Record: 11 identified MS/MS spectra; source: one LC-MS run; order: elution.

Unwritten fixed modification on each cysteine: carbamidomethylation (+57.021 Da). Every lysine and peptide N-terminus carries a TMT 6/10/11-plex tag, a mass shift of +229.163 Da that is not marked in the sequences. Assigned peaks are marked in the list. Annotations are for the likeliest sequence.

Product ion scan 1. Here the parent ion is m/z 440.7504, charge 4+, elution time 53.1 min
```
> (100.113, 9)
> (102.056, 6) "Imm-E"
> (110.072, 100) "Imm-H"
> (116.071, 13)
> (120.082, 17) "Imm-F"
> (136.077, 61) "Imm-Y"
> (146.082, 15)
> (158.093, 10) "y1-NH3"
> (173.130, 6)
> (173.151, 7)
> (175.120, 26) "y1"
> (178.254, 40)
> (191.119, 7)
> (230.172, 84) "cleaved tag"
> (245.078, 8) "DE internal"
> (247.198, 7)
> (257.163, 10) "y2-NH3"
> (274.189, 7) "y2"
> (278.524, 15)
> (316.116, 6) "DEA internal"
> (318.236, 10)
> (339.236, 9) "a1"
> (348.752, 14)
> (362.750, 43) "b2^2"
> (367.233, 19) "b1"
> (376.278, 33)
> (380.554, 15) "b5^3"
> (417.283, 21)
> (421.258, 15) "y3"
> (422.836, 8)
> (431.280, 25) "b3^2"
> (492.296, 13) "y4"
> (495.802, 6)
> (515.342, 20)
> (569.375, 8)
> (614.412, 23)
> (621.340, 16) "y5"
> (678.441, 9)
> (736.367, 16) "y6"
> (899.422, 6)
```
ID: HKHYDEAFVR
Posterior probability: 0.99

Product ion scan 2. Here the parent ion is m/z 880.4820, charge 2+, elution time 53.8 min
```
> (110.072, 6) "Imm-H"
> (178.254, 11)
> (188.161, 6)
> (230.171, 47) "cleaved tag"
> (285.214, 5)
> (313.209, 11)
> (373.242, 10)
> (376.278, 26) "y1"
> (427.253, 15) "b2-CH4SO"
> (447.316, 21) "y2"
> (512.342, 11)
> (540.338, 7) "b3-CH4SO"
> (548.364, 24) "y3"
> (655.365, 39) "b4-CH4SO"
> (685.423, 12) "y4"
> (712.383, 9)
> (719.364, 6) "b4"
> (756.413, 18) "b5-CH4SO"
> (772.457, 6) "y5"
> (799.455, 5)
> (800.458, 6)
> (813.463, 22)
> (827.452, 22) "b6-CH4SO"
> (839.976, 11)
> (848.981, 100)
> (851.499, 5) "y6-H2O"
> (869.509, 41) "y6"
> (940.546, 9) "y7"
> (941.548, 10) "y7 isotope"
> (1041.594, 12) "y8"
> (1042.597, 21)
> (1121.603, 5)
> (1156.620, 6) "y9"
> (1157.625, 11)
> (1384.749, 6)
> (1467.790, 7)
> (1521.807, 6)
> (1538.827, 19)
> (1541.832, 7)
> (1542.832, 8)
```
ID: M[Oxidation]NIDTAPSHTAK
Posterior probability: 0.99

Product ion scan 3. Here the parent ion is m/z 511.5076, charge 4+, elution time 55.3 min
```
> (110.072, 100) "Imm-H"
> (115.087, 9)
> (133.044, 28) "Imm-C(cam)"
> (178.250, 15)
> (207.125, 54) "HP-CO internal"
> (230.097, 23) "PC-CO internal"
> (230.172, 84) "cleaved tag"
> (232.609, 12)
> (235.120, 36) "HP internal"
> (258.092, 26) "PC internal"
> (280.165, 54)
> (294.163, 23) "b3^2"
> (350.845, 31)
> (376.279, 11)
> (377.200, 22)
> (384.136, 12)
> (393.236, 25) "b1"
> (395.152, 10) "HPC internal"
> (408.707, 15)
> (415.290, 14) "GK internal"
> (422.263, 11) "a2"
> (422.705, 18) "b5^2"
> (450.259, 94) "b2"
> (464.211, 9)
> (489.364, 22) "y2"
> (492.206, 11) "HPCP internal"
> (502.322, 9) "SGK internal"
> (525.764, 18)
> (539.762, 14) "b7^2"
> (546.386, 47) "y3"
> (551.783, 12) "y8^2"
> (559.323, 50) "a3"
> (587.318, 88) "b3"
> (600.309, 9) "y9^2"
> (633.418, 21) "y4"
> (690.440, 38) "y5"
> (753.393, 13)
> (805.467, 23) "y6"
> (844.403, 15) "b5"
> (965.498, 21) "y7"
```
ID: YGHPCPHCDGSGKI
Posterior probability: 0.99

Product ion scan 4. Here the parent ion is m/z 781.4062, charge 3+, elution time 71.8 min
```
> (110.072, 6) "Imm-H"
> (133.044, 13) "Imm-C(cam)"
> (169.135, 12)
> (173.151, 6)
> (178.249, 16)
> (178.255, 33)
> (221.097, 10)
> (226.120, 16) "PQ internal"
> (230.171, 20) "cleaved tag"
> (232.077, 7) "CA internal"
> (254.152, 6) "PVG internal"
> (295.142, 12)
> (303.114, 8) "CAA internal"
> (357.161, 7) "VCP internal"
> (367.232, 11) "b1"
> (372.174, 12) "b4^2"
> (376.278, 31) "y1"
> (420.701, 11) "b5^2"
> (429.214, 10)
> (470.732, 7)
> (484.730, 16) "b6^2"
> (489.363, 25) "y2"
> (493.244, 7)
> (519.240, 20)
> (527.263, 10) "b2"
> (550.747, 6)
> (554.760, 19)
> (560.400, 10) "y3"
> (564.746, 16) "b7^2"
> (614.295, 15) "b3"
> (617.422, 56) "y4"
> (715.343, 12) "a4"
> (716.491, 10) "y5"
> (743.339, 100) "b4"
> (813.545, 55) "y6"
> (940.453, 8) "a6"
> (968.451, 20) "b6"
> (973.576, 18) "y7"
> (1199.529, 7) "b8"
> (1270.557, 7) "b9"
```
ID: HCSEPQCAAVCPVGAIK
Posterior probability: 0.99

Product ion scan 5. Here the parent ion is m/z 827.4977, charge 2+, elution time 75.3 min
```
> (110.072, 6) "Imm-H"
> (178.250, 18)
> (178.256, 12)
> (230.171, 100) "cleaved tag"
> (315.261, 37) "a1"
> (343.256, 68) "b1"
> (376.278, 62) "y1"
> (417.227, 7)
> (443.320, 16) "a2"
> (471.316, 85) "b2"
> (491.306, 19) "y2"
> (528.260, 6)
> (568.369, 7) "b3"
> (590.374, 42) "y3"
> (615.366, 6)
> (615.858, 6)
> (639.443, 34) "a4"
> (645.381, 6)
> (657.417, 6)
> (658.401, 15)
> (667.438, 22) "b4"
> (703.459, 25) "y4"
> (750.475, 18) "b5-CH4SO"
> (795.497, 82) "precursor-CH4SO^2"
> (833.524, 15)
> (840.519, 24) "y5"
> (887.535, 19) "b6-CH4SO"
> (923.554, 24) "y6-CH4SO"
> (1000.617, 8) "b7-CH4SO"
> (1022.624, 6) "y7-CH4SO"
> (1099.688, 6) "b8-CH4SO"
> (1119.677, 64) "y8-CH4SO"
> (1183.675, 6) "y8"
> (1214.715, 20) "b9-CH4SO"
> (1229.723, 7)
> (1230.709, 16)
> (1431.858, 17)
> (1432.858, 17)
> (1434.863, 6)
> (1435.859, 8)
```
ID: IQPVM[Oxidation]HIVDK
Posterior probability: 0.99

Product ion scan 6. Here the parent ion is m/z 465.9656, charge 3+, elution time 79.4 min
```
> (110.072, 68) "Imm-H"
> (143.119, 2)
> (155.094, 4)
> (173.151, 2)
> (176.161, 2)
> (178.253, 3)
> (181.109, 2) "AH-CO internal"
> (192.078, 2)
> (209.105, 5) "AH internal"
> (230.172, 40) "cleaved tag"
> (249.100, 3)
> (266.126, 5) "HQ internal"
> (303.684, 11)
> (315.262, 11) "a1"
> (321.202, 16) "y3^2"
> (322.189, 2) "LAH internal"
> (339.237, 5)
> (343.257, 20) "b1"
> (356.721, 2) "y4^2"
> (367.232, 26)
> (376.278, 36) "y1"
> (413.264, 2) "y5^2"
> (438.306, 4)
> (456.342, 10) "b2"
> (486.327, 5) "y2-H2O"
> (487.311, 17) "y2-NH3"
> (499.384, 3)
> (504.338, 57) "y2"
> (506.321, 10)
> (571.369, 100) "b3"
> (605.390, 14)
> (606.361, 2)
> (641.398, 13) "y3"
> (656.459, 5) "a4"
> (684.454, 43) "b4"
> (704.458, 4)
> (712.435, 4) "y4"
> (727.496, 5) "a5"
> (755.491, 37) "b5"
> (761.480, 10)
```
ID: IIDLAHQK
Posterior probability: 0.99

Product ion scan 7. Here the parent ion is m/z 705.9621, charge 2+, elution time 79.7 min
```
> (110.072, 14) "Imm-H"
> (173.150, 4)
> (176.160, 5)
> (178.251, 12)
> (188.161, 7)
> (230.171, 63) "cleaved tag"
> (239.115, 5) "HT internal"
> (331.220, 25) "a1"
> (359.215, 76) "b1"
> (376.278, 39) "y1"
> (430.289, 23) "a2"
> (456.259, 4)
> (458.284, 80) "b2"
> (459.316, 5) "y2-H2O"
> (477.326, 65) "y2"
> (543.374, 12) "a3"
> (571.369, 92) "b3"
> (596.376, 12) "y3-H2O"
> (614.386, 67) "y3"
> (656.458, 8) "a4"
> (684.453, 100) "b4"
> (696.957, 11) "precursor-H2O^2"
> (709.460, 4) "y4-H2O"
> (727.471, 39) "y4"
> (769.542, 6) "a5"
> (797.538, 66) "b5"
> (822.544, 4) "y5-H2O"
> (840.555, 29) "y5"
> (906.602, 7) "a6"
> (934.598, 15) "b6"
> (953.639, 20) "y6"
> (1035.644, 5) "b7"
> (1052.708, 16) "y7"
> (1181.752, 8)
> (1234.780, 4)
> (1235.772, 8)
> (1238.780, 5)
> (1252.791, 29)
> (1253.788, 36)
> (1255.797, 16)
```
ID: EVILLHTK
Posterior probability: 0.99

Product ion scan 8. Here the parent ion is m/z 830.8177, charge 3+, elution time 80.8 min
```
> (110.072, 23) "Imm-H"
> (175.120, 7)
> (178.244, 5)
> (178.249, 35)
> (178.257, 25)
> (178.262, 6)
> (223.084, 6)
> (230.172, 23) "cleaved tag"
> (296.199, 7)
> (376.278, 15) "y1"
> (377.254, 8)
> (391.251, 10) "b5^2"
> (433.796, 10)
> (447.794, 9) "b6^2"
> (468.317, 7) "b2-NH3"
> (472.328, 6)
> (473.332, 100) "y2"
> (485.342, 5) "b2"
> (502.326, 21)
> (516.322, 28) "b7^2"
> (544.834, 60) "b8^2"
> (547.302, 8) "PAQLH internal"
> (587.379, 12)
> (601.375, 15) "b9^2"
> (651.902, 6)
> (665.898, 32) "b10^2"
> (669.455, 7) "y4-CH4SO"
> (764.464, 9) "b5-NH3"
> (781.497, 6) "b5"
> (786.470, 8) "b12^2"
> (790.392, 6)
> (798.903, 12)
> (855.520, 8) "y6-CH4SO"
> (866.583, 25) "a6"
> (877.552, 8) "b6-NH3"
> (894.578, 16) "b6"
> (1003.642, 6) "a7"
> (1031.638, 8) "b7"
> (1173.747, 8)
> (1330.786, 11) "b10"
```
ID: VRPAQLHGIEIQGEM[Oxidation]IPK
Posterior probability: 0.99

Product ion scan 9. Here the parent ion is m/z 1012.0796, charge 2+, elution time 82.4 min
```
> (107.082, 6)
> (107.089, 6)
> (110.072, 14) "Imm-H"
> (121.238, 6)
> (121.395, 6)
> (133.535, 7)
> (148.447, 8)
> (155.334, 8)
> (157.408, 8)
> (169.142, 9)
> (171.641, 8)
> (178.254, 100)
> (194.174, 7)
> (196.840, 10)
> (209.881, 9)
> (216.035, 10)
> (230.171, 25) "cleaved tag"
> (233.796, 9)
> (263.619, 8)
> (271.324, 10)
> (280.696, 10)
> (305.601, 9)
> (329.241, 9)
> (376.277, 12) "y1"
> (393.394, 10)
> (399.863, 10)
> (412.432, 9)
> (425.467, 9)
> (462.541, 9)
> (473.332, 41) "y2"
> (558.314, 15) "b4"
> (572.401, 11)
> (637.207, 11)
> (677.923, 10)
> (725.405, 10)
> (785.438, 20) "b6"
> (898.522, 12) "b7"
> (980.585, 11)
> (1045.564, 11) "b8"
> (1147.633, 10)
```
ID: DAAALNLM[Oxidation]PASIHPK
Posterior probability: 0.90

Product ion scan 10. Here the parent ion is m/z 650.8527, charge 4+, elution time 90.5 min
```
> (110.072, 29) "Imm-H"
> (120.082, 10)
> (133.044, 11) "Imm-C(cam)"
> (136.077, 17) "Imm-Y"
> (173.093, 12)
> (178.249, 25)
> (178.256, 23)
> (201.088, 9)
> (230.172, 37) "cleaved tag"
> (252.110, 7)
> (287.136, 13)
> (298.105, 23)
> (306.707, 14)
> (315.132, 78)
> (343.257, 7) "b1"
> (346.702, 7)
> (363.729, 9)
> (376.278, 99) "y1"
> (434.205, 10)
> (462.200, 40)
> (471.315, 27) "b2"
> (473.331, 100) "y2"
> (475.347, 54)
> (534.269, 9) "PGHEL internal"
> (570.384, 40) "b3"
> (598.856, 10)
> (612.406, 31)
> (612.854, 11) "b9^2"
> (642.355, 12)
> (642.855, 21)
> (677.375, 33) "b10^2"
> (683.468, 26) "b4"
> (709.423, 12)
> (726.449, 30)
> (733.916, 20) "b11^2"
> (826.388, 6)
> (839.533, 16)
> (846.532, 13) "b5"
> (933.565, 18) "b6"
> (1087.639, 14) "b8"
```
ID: LQVIYSPGHELICNNCPK
Posterior probability: 0.99

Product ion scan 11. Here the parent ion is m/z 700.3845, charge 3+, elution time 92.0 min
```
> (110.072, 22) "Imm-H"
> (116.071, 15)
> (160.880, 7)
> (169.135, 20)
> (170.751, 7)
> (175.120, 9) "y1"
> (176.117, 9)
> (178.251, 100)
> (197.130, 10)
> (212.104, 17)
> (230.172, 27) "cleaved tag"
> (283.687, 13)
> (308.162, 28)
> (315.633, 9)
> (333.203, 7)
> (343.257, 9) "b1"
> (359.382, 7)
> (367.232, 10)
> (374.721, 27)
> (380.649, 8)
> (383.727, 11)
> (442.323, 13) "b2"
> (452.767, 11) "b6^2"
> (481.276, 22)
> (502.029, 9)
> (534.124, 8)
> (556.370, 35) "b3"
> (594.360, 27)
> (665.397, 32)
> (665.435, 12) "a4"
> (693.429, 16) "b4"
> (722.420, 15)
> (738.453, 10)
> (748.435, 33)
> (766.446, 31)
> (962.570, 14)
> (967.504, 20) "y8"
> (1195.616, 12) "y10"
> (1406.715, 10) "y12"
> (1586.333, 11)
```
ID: LVNHPNVEGWLYTTAR
Posterior probability: 0.90

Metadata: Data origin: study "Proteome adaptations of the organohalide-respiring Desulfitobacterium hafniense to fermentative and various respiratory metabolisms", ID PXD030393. Sampled organism(s): Desulfitobacterium hafniense DCB-2. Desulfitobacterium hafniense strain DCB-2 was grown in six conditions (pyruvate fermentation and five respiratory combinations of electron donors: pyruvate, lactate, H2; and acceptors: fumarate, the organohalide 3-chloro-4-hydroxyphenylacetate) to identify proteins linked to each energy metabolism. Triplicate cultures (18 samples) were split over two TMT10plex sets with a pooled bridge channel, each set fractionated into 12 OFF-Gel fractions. Conditions of this sample: strain: DCB-2; material: cells; extract: OFF-Gel peptide fraction; fraction: 09. Cleavage enzyme: trypsin. The instrument in this experiment was Orbitrap Fusion Lumos; ions were fragmented by HCD.